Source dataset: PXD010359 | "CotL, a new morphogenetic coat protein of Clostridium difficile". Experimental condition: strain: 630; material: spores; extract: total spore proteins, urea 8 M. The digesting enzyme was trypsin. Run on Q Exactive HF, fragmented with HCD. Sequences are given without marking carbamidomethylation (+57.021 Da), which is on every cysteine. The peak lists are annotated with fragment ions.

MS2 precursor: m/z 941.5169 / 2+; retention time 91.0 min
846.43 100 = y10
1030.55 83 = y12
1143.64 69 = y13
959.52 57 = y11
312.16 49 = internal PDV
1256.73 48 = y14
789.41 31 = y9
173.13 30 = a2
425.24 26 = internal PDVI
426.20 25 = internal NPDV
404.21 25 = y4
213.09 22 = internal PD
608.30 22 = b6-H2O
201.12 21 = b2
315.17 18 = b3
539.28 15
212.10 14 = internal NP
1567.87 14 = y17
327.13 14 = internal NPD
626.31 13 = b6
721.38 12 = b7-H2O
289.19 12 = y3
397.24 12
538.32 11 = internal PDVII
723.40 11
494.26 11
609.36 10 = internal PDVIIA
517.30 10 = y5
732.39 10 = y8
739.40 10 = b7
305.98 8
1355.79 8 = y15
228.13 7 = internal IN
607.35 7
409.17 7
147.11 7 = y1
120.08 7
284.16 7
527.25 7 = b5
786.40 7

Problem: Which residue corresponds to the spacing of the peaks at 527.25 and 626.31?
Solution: For a gap of 99.06, the match is valine (V), with residue mass 99.07.

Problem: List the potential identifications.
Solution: SINPDVIIALGGGSAIDAAK
Reliability: firm

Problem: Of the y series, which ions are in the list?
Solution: y1, y3, y4, y5, y8, y9, y10, y11, y12, y13, y14, y15 and y17.